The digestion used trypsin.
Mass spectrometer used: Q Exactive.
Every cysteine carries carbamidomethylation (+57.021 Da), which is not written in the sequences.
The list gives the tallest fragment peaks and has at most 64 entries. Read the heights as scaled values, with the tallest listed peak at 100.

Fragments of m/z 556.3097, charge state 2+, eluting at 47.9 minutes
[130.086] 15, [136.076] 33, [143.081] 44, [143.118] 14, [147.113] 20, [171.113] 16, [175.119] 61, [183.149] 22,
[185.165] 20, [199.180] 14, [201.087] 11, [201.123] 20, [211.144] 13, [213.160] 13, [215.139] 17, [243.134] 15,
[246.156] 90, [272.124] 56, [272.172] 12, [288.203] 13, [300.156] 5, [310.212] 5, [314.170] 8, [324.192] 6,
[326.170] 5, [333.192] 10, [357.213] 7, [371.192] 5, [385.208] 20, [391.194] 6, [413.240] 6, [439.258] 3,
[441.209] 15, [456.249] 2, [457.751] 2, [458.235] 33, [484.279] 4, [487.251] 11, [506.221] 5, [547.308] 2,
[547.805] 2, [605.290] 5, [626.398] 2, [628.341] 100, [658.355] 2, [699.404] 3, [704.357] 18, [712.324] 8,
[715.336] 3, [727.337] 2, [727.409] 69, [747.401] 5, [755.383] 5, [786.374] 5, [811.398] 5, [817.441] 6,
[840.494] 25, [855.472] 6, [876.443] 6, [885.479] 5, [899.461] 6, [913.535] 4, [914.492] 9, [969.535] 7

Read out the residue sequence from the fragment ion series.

Neutral mass 1110.605 Da (precursor m/z 556.3097, 2+).

y series (read from the C-terminus; start 19.018, water plus a proton):
y1 175.119: +156.101 = R
y2 246.156: +71.037 = A
y4 458.235: +212.079 = a mass that would fit D + P
y6 628.341: +170.106 = a mass that would fit A + V, or G + L/I
y7 727.409: +99.068 = V
y8 840.494: +113.085 = L/I
y9 969.535: +129.041 = E
From the last y ion to the intact peptide (MH+): 142.08 = maybe A + A

b ions read from the N-terminal end; the starting point is a proton (1.007):
b2 143.081: +142.074 = maybe A + A
b3 272.124: +129.043 = E
b4 385.208: +113.084 = L/I
b5 484.279: +99.071 = V

Combined: [142.074 Da]ELV[170.106 Da][212.079 Da]AR. These steps give only the mass of each gap. L stands for leucine or isoleucine, which have the same mass.

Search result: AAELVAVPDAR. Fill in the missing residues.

142.074 = AA (calculated 142.074)
170.106 = AV (calculated 170.106)
212.079 = PD (calculated 212.080)
The whole peptide comes to 1110.603 Da, against 1110.605 measured.

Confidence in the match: 99%
What each peak is:
628.341  y6
246.156  y2
727.409  y7
175.119  y1
272.124  b3
143.081  b2
458.235  y4
840.494  y8
385.208  b4
185.165  internal LV-CO
215.139  internal EL-CO
171.113  internal VA
243.134  internal EL
441.209  y4-NH3
143.118  internal VA-CO
213.160  internal LV
201.087  internal AE
314.170  internal AEL
357.213  a4
969.535  y9
413.240  internal AELV
484.279  b5
547.805  parent-H2O++ M+1
547.308  parent-H2O++